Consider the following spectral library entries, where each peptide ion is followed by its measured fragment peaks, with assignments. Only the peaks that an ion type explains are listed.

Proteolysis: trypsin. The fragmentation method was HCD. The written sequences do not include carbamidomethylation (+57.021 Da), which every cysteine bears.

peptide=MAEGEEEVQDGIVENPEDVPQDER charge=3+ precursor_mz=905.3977
201.12(5)[internal EV-CO] 203.09(7)[b2] 226.12(5)[internal PQ]
227.10(7)[internal PE] 229.12(8)[internal EV] 241.08(5)[internal EE-H2O]
244.09(11)[internal QD] 258.11(4)[internal AEG] 259.09(6)[internal EE]
286.14(4)[internal DGI] 301.11(6)[internal QDG] 304.16(38)[y2]
316.11(4)[internal EGE] 322.65(7)[y5(2+)] 332.13(5)[b3]
341.15(6)[internal ENP] 342.13(30)[internal PED] 343.16(5)[internal VQD]
414.20(4)[internal QDGI] 419.19(4)[y3] 441.20(5)[internal PEDV]
445.16(5)[internal EGEE] 456.17(6)[internal NPED] 518.19(7)[b5]
533.75(4)[y9-H2O(2+)] 542.75(22)[y9(2+)] 627.27(7)[y5-NH3]
644.30(100)[y5] 647.24(5)[b6] 743.37(34)[y6]
776.27(11)[b7] 857.33(4)[b8-H2O] 858.40(26)[y7]
875.34(13)[b8] 969.42(7)[y8-H2O] 987.44(14)[y8]
1003.41(5)[b9] 1066.49(3)[y9-H2O] 1084.49(74)[y9]
1100.42(4)[b10-H2O] 1154.53(4)[y20-H2O(2+)] 1175.46(18)[b11]
1198.53(17)[y10] 1288.53(11)[b12] 1310.55(7)[y11-NH3]
1327.58(16)[y11] 1426.65(6)[y12]
Chance of being right: 99%

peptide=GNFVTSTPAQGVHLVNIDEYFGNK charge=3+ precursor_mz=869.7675
291.15(22)[a3] 297.16(17)[internal PAQ] 318.18(44)[y3]
319.14(100)[b3] 465.25(27)[y4] 628.32(20)[y5]
757.35(23)[y6] 872.38(16)[y7] 942.47(20)[y17-NH3(2+)]
950.98(52)[y17(2+)] 951.49(93)[y17(2+) M+1] 992.51(23)[y18-H2O(2+)]
1001.51(20)[y18(2+)] 1095.55(51)[y20(2+)] 1099.51(34)[y9]
1311.65(17)[y11] 1448.71(45)[y12]
Chance of being right: 99%